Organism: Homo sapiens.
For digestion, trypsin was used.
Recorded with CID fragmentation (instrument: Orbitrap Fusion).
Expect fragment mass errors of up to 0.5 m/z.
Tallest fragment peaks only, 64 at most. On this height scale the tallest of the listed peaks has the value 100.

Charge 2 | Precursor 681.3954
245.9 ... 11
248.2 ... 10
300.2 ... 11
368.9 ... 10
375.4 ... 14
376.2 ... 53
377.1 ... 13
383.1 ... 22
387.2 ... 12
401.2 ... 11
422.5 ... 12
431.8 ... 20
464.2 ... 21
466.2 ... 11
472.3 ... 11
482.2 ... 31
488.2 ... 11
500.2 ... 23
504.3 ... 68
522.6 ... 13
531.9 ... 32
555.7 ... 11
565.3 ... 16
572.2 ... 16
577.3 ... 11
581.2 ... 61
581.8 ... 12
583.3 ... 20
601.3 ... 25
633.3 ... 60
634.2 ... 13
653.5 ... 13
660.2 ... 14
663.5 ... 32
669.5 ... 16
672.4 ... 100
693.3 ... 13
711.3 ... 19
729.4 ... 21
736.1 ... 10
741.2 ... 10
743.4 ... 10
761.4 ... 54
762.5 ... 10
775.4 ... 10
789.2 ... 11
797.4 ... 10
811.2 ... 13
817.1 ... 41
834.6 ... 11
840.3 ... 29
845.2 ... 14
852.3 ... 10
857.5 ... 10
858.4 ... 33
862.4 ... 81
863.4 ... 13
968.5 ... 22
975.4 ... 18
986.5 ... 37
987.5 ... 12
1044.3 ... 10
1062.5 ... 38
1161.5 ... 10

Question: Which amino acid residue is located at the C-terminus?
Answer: Lysine, written K.

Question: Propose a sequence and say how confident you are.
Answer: TVVSLTQEQK(+229.16), probability 99%

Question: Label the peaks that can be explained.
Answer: 300.2 -> b3, 376.2 -> y1, 377.1 -> y1 13C, 387.2 -> b4, 431.8 -> y5²⁺, 482.2 -> b5-H2O, 500.2 -> b5, 504.3 -> y2, 531.9 -> y7²⁺, 581.2 -> y8²⁺, 583.3 -> b6-H2O, 601.3 -> b6, 633.3 -> y3, 634.2 -> y3 13C, 672.4 -> precursor-H2O²⁺, 711.3 -> b7-H2O, 729.4 -> b7, 743.4 -> y4-H2O, 761.4 -> y4, 762.5 -> y4 13C, 858.4 -> b8, 862.4 -> y5, 863.4 -> y5 13C, 968.5 -> b9-H2O, 975.4 -> y6, 986.5 -> b9, 987.5 -> b9 13C, 1062.5 -> y7, 1161.5 -> y8

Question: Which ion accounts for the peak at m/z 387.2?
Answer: The peak at m/z 387.2 is assigned to b4, which represents the first 4 residues (TVVS), charge 1+.

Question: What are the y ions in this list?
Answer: y1, y2, y3, y4, y5, y6, y7 and y8.

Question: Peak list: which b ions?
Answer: b3, b4, b5, b6, b7, b8 and b9.

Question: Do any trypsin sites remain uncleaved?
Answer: None were missed.